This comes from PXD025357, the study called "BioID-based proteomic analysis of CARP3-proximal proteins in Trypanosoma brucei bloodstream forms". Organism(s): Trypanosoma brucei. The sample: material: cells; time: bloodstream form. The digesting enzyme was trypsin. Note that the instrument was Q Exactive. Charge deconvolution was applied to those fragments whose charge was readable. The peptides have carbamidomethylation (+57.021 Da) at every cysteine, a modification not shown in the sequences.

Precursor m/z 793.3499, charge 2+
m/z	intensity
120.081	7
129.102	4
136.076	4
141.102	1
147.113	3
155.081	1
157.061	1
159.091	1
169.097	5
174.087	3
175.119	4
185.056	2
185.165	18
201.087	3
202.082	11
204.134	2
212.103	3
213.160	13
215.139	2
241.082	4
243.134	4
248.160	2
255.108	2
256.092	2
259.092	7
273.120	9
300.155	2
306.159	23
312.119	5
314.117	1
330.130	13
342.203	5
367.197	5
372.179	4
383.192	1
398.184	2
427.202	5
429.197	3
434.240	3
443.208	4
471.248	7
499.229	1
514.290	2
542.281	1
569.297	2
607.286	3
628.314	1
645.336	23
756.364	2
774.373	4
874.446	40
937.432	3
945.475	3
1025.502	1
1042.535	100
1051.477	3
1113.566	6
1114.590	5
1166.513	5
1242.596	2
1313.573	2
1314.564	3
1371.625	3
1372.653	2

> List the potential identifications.
NSAFDNYEPNWTK - very high

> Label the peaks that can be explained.
Imm-F 120.081 | y1-H2O 129.102 | Imm-Y 136.076 | y1 147.113 | Imm-W 159.091 | a2 174.087 | b2-NH3 185.056 | b2 202.082 | y2 248.160 | b3-H2O 255.108 | b3-NH3 256.092 | b3 273.120 | internal PNW 398.184 | y3 434.240 | internal PNWT 499.229 | y5-NH3 628.314 | y5 645.336 | y6-H2O 756.364 | y6 774.373 | y7 937.432 | y8 1051.477 | y9 1166.513 | y10 1313.573

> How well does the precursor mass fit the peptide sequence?
theoretical_mz=793.3495; error=+0.5 ppm.